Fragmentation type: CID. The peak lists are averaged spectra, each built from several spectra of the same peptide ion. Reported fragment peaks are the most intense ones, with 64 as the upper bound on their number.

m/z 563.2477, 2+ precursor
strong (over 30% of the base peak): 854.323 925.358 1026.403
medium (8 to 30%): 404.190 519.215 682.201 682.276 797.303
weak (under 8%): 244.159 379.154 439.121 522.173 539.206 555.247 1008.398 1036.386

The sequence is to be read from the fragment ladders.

Precursor neutral mass is 1124.481 Da (m/z 563.2477, charge state 2+).

In the y series, reading runs from the C-terminus and begins at water plus a proton (19.018):
y2 244.159: +225.141 = possibly K + P
y 404.190: +160.031 = possibly C + G
y 519.215: +115.025 = D
y 682.276: +163.061 = Y
y 797.303: +115.027 = D
y 854.323: +57.020 = G
y 925.358: +71.035 = A
y 1026.403: +101.045 = T
The last y ion falls 99.09 short of MH+, which corresponds to V

That gives VTAGDYD<gap 160.031><gap 225.141>; these steps do not settle the rest.

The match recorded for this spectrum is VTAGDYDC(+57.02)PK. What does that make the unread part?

160.031 Da is C(+57.02), whose residues add up to 160.031.
225.141 Da is PK, whose residues add up to 225.148.
Total: 1124.481 Da calculated, 1124.481 Da from the precursor.

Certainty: 0.99
Peaks accounted for: 244.16 y2 | 404.19 y3 | 519.22 y4 | 682.28 y5 | 797.30 y6 | 854.32 y7 | 925.36 y8 | 1026.40 y9 | 1008.40 y9-H2O | 439.12 int. YDC(+57.02)